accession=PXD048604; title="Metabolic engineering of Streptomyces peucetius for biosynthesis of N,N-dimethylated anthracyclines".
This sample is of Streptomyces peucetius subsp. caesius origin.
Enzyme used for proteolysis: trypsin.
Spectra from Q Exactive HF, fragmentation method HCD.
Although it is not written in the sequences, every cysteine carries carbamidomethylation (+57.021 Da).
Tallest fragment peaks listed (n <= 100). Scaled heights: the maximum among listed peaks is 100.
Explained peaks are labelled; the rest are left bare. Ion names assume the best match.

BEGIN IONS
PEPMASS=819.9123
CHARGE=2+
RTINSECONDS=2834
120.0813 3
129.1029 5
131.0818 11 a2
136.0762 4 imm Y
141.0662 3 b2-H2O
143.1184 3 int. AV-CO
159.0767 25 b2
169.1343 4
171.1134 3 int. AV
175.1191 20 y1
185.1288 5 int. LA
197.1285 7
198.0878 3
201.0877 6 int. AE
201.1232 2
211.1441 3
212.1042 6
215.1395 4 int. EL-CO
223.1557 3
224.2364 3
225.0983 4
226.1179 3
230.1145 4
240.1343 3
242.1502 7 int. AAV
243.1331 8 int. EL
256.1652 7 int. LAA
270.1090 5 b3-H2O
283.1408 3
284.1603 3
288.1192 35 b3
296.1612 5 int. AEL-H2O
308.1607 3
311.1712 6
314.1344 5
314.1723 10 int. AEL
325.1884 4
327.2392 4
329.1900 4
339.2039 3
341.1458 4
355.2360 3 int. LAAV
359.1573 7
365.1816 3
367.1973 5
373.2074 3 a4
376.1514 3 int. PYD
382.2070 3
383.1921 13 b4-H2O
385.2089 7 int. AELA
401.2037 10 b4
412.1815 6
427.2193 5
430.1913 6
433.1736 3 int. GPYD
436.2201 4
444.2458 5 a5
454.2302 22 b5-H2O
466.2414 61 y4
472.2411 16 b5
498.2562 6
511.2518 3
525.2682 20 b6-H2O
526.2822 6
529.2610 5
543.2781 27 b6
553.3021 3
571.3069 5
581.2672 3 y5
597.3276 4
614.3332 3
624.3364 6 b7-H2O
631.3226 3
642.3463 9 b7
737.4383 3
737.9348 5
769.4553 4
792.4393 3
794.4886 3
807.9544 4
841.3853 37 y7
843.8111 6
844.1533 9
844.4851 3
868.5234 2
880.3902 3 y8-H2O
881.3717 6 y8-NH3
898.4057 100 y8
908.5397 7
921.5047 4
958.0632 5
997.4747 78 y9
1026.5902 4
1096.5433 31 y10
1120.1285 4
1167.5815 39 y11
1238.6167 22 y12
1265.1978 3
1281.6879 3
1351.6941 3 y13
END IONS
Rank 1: SAELAAVVGPYDGYAR (99%)
Modifications: none; Molecular formula: C73H111N19O24; Share of listed intensity explained: 74%; Bond coverage: 11 of 15; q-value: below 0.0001; Taxon: Streptomyces peucetius; Precursor neutral mass: 1637.810 Da; Residues the ladder does not order: S1-A2, P10-Y11, G13-A15